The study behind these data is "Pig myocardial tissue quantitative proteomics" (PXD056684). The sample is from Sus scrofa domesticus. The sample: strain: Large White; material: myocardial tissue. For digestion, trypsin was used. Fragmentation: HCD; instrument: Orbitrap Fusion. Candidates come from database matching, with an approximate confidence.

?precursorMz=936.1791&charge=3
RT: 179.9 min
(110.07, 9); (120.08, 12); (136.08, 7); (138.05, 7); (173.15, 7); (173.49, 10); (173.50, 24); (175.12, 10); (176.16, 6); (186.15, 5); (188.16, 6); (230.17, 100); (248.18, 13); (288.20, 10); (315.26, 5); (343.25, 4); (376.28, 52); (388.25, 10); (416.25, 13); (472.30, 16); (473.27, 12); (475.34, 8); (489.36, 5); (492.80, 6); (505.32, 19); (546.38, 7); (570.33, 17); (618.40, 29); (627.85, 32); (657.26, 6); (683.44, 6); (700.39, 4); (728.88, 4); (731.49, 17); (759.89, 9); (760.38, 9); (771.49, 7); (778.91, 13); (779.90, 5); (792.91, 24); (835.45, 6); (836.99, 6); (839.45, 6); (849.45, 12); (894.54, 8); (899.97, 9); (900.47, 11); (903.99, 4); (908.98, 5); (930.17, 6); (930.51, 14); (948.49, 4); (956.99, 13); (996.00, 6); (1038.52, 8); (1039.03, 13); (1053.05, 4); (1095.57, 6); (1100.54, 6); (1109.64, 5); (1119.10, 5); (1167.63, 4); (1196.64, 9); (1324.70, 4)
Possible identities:
#1 [TMT6plex]-WGPPK[TMT6plex]DDGGSEITNYILEK[TMT6plex], near certain
Modifications: a TMT 6/10/11-plex tag on the N-terminus, a TMT 6/10/11-plex tag on K5 and a TMT 6/10/11-plex tag on K19 | Formula: C119[13C]12H203N26[15N]3O38 | Calculated monoisotopic mass: 2805.5157 Da | Precursor error: -0.1 ppm | Matched intensity: 58% | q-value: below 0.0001 | Neutral mass: 2805.515 Da
Marked peaks: 376.28 y(1), 505.32 y(2), 618.40 y(3), 731.49 y(4), 894.54 y(5), 1109.64 y(7), 1119.10 y(16)++, 1167.63 y(17)++, 416.25 b(1), 473.27 b(2), 627.85 b(7)++, 792.91 b(11)++, 849.45 b(12)++, 899.97 b(13)++, 956.99 b(14)++, 1038.52 b(15)++, 388.25 a(1), 930.17 precursor-H2O+++, 930.51 precursor-NH3+++, 839.45 int(PPK[TMT6plex]DDG), 136.08 immonium Y, 230.17 cleaved tag, 900.47 b(13)++ M+1, 1039.03 b(15)++ M+1